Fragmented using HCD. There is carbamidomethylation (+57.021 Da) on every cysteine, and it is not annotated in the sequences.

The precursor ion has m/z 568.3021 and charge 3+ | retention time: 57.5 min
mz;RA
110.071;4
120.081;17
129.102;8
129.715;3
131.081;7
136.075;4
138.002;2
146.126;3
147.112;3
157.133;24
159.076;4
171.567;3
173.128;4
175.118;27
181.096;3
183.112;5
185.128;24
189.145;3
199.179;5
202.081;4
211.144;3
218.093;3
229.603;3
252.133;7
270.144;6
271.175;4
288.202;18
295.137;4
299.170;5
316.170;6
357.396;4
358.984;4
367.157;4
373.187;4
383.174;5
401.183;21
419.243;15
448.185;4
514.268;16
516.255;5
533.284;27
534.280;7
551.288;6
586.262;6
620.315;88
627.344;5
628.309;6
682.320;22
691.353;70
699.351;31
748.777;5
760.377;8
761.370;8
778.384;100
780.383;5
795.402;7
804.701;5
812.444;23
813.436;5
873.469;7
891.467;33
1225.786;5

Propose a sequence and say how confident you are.
IANPTAMLLSASNMLR [confident, 99%]

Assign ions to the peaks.
* 175.118 = y1 +R
* 288.202 = y2 +L
* 419.243 = y3 +M
* 533.284 = y4 +N
* 620.315 = y5 +S
* 691.353 = y6 +A
* 778.384 = y7 +S
* 891.467 = y8 +L
* 795.402 = y15²⁺
* 185.128 = b2 +IA
* 299.170 = b3 +N
* 699.351 = b7
* 516.255 = y4-NH3
* 760.377 = y7-H2O
* 682.320 = b7-NH3
* 157.133 = a2
* 271.175 = a3
* 131.081 = internal SA-CO
* 159.076 = internal SA
* 202.081 = internal SN
* 252.133 = internal PTA-H2O
* 270.144 = internal PTA
* 316.170 = internal AML
* 401.183 = internal PTAM
* 514.268 = internal PTAML

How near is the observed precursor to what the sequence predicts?
By calculation the m/z is 568.3041, which means an error of -3.6 ppm.

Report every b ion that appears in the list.
b2, b3 and b7.

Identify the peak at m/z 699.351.
The ion b7 accounts for m/z 699.351: the first 7 residues (IANPTAM), charge 1+.